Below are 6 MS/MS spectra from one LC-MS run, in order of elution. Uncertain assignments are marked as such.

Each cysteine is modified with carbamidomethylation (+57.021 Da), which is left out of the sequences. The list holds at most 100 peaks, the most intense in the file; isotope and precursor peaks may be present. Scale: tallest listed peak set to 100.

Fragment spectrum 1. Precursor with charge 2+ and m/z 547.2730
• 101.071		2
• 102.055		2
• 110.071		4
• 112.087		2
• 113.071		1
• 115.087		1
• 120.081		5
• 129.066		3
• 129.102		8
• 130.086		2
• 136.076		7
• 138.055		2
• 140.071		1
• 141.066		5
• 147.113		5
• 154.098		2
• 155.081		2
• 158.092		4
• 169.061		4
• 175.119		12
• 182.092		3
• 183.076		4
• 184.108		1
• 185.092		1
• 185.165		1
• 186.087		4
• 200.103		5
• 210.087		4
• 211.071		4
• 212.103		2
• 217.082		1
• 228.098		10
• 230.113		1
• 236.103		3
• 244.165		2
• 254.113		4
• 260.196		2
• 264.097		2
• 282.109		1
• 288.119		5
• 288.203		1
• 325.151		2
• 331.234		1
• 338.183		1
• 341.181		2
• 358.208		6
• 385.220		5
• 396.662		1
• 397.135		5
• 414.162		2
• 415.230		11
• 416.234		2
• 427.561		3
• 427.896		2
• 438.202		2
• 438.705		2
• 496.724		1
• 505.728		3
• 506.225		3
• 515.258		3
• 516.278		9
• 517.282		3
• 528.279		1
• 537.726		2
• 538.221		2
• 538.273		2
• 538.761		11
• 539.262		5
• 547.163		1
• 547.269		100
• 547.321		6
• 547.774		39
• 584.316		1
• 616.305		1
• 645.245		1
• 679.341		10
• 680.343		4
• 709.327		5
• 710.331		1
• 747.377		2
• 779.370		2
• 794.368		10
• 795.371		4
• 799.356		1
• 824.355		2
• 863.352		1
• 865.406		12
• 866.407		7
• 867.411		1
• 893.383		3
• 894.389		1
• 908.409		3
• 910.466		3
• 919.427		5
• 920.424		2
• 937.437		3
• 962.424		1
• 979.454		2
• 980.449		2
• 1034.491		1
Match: RIDQAYGDR
Estimated confidence: 50%
Could also be: RLDQAYGDR (confidence 50%)
Fragment matches for the leading candidate: 175.119 y1; 709.327 y6; 824.355 y7; 937.437 y8; 385.220 b3; 584.316 b5; 747.377 b6; 919.427 b8; 158.092 y1-17; 538.273 parent-18(2+); 538.761 parent-17(2+); 547.269 parent(2+); 101.071 imm Q; 112.087 imm R-17; 136.076 imm Y; 539.262 parent-17(2+)+i; 547.774 parent(2+)+i; 710.331 y6+i; 920.424 b8+i

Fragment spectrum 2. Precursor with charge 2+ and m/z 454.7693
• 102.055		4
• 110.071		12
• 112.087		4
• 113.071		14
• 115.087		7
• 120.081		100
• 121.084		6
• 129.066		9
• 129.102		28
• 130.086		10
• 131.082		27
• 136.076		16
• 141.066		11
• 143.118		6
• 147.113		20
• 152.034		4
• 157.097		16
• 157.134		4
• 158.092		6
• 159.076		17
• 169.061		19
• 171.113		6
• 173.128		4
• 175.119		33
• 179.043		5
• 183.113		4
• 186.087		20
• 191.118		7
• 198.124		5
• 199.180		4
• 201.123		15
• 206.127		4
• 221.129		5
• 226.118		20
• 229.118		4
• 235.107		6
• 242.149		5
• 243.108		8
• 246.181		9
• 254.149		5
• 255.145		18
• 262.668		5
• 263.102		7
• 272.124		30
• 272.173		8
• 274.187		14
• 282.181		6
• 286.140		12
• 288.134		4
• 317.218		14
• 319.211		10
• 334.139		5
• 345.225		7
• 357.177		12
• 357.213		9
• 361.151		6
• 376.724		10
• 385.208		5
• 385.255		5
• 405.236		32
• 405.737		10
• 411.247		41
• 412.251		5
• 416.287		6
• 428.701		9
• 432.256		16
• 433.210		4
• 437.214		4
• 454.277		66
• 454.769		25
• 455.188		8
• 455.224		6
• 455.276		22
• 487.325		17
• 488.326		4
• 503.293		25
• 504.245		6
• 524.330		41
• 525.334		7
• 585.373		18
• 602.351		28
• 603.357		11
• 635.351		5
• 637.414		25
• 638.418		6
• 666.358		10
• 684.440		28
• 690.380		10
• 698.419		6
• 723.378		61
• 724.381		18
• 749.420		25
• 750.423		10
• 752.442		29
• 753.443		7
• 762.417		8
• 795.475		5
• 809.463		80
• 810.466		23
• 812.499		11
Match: VGDLLHVR
Estimated confidence: 99%
Could also be: none in contention
Modified residues: none; Molecular formula: C40H69N13O11; Monoisotopic mass: 907.5240 Da; Explained intensity: 36%; Protein match: Acyl-CoA thioesterase (C0Q91_10665, A0A2A2UQ12); Residues: 80-87
Fragment matches: 175.119 y1; 274.187 y2; 411.247 y3; 524.330 y4; 262.668 y4(2+); 637.414 y5; 319.211 y5(2+); 752.442 y6; 376.724 y6(2+); 809.463 y7; 405.236 y7(2+); 157.097 b2; 272.124 b3; 385.208 b4; 635.351 b6; 158.092 y1-17; 129.102 a2; 357.213 a4; 454.769 parent(2+); 286.140 GDL internal; 110.071 imm H; 112.087 imm R-17; 405.737 y7(2+)+i; 412.251 y3+i; 525.334 y4+i; 638.418 y5+i; 753.443 y6+i; 810.466 y7+i

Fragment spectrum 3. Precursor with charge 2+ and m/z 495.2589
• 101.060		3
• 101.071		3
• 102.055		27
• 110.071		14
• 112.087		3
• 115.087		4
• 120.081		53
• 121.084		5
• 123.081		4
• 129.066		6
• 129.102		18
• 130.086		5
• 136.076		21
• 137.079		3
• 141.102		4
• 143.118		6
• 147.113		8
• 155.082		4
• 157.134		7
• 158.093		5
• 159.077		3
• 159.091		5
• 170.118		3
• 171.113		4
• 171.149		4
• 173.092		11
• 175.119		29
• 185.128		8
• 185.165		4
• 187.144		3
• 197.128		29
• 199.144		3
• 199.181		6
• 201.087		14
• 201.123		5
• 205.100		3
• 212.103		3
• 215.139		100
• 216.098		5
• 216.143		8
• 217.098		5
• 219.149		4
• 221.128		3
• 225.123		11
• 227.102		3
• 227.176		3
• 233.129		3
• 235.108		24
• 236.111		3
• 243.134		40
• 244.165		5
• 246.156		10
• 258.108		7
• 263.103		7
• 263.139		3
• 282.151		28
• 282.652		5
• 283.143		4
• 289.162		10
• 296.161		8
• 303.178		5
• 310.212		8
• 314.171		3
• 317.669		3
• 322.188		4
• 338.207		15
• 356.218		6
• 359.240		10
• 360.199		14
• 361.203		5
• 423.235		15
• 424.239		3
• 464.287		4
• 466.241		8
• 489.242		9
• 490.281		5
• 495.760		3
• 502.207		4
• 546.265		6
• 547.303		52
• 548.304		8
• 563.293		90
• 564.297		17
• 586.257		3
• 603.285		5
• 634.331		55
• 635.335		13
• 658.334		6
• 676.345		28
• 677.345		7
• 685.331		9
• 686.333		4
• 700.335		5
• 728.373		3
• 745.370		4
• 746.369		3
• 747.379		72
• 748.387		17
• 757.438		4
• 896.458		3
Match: EIAEGMLAR
Estimated confidence: 99%
Could also be: none in contention
Modified residues: none; Molecular formula: C41H72N12O14S; Monoisotopic mass: 988.5012 Da; Explained intensity: 39%; Protein match: BMP family ABC transporter substrate-binding protein (FRZ02_25895, A0ABY3GU99); Residues: 216-224
Fragment matches: 175.119 y1; 246.156 y2; 359.240 y3; 490.281 y4; 547.303 y5; 676.345 y6; 747.379 y7; 243.134 b2; 314.171 b3; 158.093 y1-17; 658.334 y6-18; 225.123 b2-18; 296.161 b3-18; 102.055 a1; 215.139 a2; 258.108 AEG internal; 112.087 imm R-17; 216.143 a2+i; 548.304 y5+i; 677.345 y6+i; 748.387 y7+i

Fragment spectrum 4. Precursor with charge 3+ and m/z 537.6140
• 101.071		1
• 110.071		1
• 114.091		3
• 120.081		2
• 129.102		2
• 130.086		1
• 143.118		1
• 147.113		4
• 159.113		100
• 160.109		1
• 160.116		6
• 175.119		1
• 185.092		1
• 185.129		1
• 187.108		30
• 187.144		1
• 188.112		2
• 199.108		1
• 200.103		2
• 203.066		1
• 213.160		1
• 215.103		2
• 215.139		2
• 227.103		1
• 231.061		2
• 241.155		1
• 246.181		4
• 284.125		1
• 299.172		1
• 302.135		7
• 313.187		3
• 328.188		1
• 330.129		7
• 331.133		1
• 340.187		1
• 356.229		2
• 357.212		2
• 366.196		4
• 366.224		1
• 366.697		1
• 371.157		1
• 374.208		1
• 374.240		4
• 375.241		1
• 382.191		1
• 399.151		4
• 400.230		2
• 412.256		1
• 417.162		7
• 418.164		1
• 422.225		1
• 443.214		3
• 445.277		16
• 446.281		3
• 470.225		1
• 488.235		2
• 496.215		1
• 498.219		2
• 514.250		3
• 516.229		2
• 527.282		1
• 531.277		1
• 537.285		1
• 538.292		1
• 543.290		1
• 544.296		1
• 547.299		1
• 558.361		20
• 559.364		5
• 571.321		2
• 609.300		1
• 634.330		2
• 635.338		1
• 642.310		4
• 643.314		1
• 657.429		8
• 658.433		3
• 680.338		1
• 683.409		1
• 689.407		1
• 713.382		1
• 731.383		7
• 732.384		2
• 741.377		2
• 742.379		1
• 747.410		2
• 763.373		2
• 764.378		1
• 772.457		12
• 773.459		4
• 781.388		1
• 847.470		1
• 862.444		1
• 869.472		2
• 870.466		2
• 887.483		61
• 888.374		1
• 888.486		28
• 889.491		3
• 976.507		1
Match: TQHELATVPSFPQR
Estimated confidence: 90%
Could also be: none in contention
Modified residues: none; Molecular formula: C71H111N21O22; Monoisotopic mass: 1609.8213 Da; Explained intensity: 7%; Protein match: Flavin-dependent thymidylate synthase (thyX, A0ABY3H2W4); Residues: 201-214
Fragment matches: 175.119 y1; 400.230 y3; 547.299 y4; 634.330 y5; 731.383 y6; 366.196 y6(2+); 496.215 b4; 609.300 b5; 680.338 b6; 781.388 b7; 763.373 b7-18; 382.191 b7-18(2+); 862.444 b8-18; 101.071 imm Q; 110.071 imm H; 120.081 imm F; 366.697 y6(2+)+i; 635.338 y5+i; 732.384 y6+i; 764.378 b7-18+i
Further peaks fit a co-eluting peptide: SVDDVIAQVK (2+), giving 147.113 y1; 187.108 b2; 246.181 y2; 302.135 b3; 374.240 y3; 417.162 b4; 445.277 y4; 516.229 b5; 558.361 y5; 657.429 y6; 772.457 y7; 887.483 y8

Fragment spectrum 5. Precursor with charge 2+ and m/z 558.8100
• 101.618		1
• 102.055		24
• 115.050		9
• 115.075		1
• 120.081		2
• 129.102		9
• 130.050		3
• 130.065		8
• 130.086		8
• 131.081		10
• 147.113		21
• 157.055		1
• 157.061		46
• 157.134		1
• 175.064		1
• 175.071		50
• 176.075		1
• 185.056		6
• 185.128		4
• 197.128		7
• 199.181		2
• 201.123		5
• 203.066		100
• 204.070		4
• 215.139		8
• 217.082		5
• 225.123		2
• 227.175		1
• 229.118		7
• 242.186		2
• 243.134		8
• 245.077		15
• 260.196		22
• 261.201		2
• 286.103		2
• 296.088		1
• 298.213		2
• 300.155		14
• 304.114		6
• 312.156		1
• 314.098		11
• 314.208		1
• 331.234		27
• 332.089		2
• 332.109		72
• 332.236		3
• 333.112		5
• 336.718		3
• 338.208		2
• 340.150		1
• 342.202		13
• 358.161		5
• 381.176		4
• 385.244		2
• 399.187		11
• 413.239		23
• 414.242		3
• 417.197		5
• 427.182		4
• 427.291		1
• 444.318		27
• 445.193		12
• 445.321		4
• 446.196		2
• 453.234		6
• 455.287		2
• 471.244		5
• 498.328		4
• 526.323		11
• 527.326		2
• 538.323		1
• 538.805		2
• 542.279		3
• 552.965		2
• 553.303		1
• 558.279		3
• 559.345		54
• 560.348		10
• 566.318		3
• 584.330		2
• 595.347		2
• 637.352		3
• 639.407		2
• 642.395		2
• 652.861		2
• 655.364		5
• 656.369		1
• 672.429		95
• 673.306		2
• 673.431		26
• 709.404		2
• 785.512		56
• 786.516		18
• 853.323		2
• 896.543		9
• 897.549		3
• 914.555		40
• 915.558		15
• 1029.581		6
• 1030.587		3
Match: SDELLDIALK
Estimated confidence: 99%
Could also be: none in contention
Modified residues: none; Molecular formula: C49H85N11O18; Monoisotopic mass: 1115.6074 Da; Explained intensity: 78%; Protein match: Citrate synthase (C0Q91_22285, A0A2A2UCH6); Residues: 334-343
Fragment matches: 147.113 y1; 260.196 y2; 331.234 y3; 444.318 y4; 672.429 y6; 336.718 y6(2+); 785.512 y7; 914.555 y8; 1029.581 y9; 203.066 b2; 332.109 b3; 445.193 b4; 673.306 b6; 129.102 y1-18; 130.086 y1-17; 242.186 y2-18; 314.208 y3-17; 427.291 y4-17; 896.543 y8-18; 185.056 b2-18; 314.098 b3-18; 427.182 b4-18; 175.071 a2; 304.114 a3; 417.197 a4; 157.134 IA-28 internal; 185.128 IA internal; 199.181 LL-28 internal; 201.123 LD-28 internal; 215.139 EL-28 internal; 217.082 DE-28 internal; 225.123 EL-18 internal; 227.175 LL internal; 229.118 LD internal; 243.134 EL internal; 245.077 DE internal; 298.213 IAL internal; 300.155 DIA internal; 340.150 DEL-18 internal; 342.202 LLD internal; 358.161 DEL internal; 413.239 LDIA internal; 455.287 LLDI internal; 471.244 DELL internal; 102.055 imm E; 176.075 a2+i; 204.070 b2+i; 261.201 y2+i; 332.236 y3+i; 333.112 b3+i; 414.242 LDIA internal+i; 445.321 y4+i; 446.196 b4+i; 673.431 y6+i; 786.516 y7+i; 897.549 y8-18+i; 915.558 y8+i; 1030.587 y9+i

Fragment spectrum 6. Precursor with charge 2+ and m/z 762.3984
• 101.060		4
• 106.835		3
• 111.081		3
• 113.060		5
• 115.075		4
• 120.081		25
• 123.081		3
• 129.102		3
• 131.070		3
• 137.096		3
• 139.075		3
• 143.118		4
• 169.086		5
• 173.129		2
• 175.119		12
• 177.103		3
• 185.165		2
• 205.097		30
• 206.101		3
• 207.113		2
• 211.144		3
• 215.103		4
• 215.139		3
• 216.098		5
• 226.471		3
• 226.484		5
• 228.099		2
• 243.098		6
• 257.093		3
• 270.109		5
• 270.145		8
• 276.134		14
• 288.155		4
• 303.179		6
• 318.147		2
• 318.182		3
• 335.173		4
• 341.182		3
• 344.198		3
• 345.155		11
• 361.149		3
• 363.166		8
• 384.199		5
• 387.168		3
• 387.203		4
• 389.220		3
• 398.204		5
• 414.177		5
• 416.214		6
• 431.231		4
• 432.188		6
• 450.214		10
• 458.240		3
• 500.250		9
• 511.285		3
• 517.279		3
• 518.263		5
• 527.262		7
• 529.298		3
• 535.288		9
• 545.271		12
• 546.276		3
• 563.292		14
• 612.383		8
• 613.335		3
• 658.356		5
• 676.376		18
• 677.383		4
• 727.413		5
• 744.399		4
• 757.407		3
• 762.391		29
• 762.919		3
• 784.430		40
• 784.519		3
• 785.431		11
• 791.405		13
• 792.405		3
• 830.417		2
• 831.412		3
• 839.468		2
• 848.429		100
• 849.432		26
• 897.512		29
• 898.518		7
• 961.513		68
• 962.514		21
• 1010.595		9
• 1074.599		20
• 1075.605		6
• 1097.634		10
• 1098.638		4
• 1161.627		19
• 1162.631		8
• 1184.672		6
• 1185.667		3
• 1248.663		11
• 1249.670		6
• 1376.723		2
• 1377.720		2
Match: FGASSLLGDLLM[+15.9949]QR
Estimated confidence: 99%
Could also be: none in contention
Modified residues: oxidation on M12; Molecular formula: C66H110N18O21S; Monoisotopic mass: 1522.7814 Da; Explained intensity: 76%
Fragment matches: 175.119 y1; 303.179 y2; 450.214 y3; 791.405 y6; 1161.627 y10; 1248.663 y11; 1376.723 y13; 205.097 b2; 276.134 b3; 363.166 b4; 563.292 b6; 676.376 b7; 848.429 b9; 961.513 b10; 1074.599 b11; 612.383 y5-64; 727.413 y6-64; 784.430 y7-64; 831.412 y7-17; 897.512 y8-64; 1010.595 y9-64; 529.298 y9-17(2+); 1097.634 y10-64; 1184.672 y11-64; 345.155 b4-18; 432.188 b5-18; 545.271 b6-18; 658.356 b7-18; 830.417 b9-18; 177.103 a2; 335.173 a4; 535.288 a6; 216.098 GAS internal; 270.145 SSL-18 internal; 288.155 SSL internal; 120.081 imm F; 206.101 b2+i; 546.276 b6-18+i; 677.383 b7+i; 785.431 y7-64+i; 792.405 y6+i; 849.432 b9+i; 898.518 y8-64+i; 962.514 b10+i; 1075.605 b11+i; 1098.638 y10-64+i; 1162.631 y10+i; 1185.667 y11-64+i; 1249.670 y11+i; 1377.720 y13+i

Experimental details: Digestion enzyme: trypsin. Note that the data were acquired on Orbitrap Exploris 480 with HCD fragmentation.